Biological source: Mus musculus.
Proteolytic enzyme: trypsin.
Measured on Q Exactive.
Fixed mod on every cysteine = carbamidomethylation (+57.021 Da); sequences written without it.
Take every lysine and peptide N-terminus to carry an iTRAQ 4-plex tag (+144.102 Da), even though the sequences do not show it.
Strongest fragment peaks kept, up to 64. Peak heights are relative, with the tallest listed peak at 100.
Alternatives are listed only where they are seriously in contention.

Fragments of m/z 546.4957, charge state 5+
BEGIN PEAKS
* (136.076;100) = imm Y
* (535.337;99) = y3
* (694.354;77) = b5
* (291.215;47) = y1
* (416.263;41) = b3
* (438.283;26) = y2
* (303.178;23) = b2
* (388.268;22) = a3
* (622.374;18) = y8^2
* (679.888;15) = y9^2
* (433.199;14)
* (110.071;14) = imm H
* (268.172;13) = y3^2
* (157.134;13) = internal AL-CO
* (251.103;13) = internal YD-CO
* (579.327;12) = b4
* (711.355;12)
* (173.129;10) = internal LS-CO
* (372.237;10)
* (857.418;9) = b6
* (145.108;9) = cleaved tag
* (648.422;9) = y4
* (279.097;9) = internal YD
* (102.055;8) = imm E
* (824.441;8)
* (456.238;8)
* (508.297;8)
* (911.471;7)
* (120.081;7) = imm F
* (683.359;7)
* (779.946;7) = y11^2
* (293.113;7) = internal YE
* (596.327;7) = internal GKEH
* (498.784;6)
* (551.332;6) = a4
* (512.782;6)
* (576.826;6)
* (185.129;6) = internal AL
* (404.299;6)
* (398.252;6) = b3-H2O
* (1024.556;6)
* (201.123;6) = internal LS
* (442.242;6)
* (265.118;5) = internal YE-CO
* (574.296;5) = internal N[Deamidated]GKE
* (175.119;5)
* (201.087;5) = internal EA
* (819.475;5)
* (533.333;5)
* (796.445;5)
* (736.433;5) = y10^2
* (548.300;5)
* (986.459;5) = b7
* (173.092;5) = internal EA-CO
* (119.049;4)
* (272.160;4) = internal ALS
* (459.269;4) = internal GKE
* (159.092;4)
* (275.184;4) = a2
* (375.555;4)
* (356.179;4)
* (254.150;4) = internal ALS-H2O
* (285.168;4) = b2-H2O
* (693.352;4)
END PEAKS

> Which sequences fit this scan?
* GTIYDYEALSLN[Deamidated]GKEHIPFK, confident

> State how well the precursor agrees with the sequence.
From the calculated m/z, 546.4970, an error of -2.3 ppm follows.

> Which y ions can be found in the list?
y1, y2, y3, y4, y8, y9, y10 and y11.

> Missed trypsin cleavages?
1, after K14.

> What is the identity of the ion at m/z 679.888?
m/z 679.888, ion y9^2, the last 9 residues (NGKEHIPFK), charge 2+.